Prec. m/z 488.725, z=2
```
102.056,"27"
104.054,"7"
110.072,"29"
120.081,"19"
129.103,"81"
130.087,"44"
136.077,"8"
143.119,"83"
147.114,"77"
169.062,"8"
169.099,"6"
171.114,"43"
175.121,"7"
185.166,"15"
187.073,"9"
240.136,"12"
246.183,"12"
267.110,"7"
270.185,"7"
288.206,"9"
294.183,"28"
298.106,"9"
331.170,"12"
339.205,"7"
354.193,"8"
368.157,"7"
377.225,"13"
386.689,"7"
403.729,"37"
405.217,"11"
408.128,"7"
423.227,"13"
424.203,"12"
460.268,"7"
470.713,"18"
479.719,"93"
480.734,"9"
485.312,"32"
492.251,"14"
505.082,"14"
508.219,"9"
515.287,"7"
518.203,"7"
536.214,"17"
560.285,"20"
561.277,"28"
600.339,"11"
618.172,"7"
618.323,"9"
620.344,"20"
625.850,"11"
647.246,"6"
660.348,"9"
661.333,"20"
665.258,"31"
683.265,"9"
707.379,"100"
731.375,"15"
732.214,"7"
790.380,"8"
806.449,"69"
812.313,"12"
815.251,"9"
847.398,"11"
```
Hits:
1. EGETHEFK, almost certain
Monoisotopic mass: 975.4298 Da; Share of listed intensity explained: 46%; Bond coverage: 7 of 7; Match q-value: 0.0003; Protein match: Rubrerythrin (C3Y92_09105, A0A4P6HKD0); Specificity: one end was not made by the enzyme
Ion assignments: y1 +K 147.114; y2 +F 294.183; y3 +E 423.227; y4 +H 560.285; y5 +T 661.333; y5++ 331.170; y6 +E 790.380; y7 +G 847.398; y7++ 424.203; b2 +EG 187.073; b6 683.265; y1-H2O 129.103; y1-NH3 130.087; y3-H2O 405.217; y6-H2O++ 386.689; b2-H2O 169.062; b3-H2O 298.106; b5-H2O 536.214; b6-H2O 665.258; a1 102.056; precursor-H2O++ 479.719; internal-ETH 368.157; imm. H 110.072; imm. F 120.081

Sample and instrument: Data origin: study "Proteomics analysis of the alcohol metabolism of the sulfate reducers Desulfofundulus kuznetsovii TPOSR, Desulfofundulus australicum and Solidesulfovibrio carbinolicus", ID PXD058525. Conditions of this sample: material: cells; genotype: wild type; treatment: electron donor: ethanol; dose: 20 mM; medium: sulfate basal medium with cobalt and vitamin B12; time: mid-exponential phase. Digestion was done with trypsin. MS instrument: Orbitrap Exploris 480 | fragmentation: HCD.